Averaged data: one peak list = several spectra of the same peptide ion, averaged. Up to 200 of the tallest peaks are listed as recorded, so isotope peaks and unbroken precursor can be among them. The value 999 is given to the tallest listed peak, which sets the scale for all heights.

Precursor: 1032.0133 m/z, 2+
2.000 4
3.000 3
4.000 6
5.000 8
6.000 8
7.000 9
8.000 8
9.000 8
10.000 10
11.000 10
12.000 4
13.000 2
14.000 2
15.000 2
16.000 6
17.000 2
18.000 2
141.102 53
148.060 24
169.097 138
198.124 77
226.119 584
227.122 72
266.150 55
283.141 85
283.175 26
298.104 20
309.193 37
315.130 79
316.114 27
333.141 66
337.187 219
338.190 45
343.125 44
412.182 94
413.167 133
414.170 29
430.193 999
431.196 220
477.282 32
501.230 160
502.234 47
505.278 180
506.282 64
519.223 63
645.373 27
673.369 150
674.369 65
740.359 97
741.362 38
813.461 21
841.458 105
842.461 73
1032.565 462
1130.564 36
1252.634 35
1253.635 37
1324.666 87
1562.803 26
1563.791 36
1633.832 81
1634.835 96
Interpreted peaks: 141.102 -> a2, 148.060 -> y1, 169.097 -> b2, 198.124 -> internal PQ-CO, 226.119 -> internal PQ, 227.122 -> internal PQ isotope, 266.150 -> b3, 283.141 -> internal PQG, 309.193 -> a4, 315.130 -> y3-H2O, 316.114 -> y3-NH3, 333.141 -> y3, 337.187 -> b4, 338.190 -> b4 isotope, 412.182 -> y4-H2O, 413.167 -> y4-NH3, 414.170 -> y4-NH3 isotope, 430.193 -> y4, 431.196 -> y4 isotope, 477.282 -> a6, 501.230 -> y5, 502.234 -> y5 isotope, 505.278 -> b6, 506.282 -> b6 isotope, 645.373 -> a8, 673.369 -> b8, 674.369 -> b8 isotope, 740.359 -> y8, 741.362 -> y8 isotope, 813.461 -> a10, 841.458 -> b10, 842.461 -> b10 isotope, 1252.634 -> b14, 1253.635 -> b14 isotope, 1562.803 -> b18, 1563.791 -> b18 isotope, 1633.832 -> b19, 1634.835 -> b19 isotope
Peptide candidates:
#1 PAPAPAPAPAPQADAPAAAPQGE | firm
Modified residues: none
Chemical formula: C91H139N25O30
Theoretical neutral mass: 2062.0120 Da
Residues whose order the peaks leave open: P1-A2, P5-A6, P7-A8, P9-A10, P11-D14, P16-A18, Q21-G22

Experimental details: Sample from Escherichia coli. Method used for fragmentation: HCD.